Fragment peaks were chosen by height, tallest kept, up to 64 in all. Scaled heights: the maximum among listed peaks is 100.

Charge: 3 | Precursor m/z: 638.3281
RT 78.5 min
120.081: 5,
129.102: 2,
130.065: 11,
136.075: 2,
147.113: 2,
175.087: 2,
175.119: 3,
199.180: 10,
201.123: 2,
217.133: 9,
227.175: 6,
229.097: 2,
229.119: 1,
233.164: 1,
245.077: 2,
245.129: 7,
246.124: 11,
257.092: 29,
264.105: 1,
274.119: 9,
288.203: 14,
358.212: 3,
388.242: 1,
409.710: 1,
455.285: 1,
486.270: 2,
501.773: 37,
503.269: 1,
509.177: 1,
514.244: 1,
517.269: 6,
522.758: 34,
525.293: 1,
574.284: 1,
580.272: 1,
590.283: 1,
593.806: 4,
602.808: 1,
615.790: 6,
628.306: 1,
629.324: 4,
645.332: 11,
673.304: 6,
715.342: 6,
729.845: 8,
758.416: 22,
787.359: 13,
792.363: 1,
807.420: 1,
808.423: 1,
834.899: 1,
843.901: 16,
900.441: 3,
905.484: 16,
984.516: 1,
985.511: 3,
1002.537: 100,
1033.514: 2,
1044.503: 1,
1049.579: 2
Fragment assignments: 175.119 y1; 199.180 a2; 227.175 b2; 388.242 y3; 409.710 y7++; 455.285 b4; 503.269 y4; 514.244 y9-NH3++; 522.758 y9++; 580.272 y10++; 615.790 y11++; 673.304 y12++; 729.845 y13++; 787.359 y14++; 834.899 y15-H2O++; 843.901 y15++; 900.441 y16++; 1044.503 y9
Ranked matches:
#1 LLLDLDADPEISDDRGR: secure
Monoisotopic mass: 1911.9538 Da; Explained intensity: 25%; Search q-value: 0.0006; Species: Pisum sativum

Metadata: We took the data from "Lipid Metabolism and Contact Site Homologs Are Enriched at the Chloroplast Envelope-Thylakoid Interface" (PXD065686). This one is from Lathyrus oleraceus. Sample details: material: chloroplast membrane fraction; extract: sucrose gradient membrane fraction, in-gel tryptic digest. Cleavage enzyme: trypsin. Instrument | Orbitrap Eclipse.